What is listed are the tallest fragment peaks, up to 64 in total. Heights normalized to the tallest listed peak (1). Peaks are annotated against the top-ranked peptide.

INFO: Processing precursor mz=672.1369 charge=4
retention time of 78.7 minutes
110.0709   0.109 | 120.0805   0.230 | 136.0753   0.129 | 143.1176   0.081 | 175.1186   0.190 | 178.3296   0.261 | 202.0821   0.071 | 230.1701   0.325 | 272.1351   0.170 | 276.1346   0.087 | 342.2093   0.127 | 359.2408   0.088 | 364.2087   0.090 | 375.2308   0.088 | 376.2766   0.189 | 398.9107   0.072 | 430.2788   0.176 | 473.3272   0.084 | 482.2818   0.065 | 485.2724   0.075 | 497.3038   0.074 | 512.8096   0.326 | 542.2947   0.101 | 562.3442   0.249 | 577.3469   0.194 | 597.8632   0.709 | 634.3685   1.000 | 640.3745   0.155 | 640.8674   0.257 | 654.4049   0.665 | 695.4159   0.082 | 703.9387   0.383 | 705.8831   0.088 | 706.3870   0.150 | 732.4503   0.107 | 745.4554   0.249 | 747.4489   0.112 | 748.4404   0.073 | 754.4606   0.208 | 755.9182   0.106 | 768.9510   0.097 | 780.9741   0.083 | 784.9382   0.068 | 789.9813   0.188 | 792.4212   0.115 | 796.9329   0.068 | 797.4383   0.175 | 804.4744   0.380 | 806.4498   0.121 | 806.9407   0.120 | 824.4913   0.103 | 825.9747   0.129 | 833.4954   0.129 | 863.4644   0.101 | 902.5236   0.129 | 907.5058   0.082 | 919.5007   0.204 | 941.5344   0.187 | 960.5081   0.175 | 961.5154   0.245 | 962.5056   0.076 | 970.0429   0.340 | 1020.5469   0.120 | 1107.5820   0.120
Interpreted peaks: F immonium 120.08; y1 175.12; whole tag 230.17; b2 272.14; int. GFA 276.13; b7+++ 342.21; y3 359.24; b8+++ 375.23; b9+++ 398.91; y4 430.28; b7++ 512.81; b8++ 562.34; y5 577.35; b9++ 597.86; y6 634.37; b10++ 654.40; b11++ 703.94; b12-H2O++ 745.46; y7 747.45; b12++ 754.46; b13-H2O++ 780.97; b13++ 789.98; y8 804.47; b14-H2O++ 824.49; b14++ 833.50; y9 919.50; b16++ 941.53; b17++ 970.04; y10 1020.55; y11 1107.58
Candidates, best first:
- RDPLANK(tmt)VALVTASTDGIGFAIAR [confident, 99%]
Modifications: a TMT 6/10/11-plex tag on K7
Mass error: +0.3 ppm
Share of listed intensity explained: 65%
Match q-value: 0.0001
Protein: Dehydrogenase/reductase SDR family member 4 (DHRS4, Q9BTZ2)
Taxon: Homo sapiens
Precursor neutral mass: 2684.518 Da
Order not shown by the fragments: R1-D2, P3-K7, I22-A23

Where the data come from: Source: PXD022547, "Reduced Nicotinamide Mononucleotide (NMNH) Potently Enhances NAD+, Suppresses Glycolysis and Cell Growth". The origin of the sample is Homo sapiens. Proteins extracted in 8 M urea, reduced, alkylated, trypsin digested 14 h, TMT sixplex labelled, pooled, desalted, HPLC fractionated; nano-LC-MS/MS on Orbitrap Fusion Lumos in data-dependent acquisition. Conditions of this sample: material: cultured cells. Protein digestion was performed with trypsin. The fragmentation method was HCD, and the measurements were made on Orbitrap Fusion Lumos.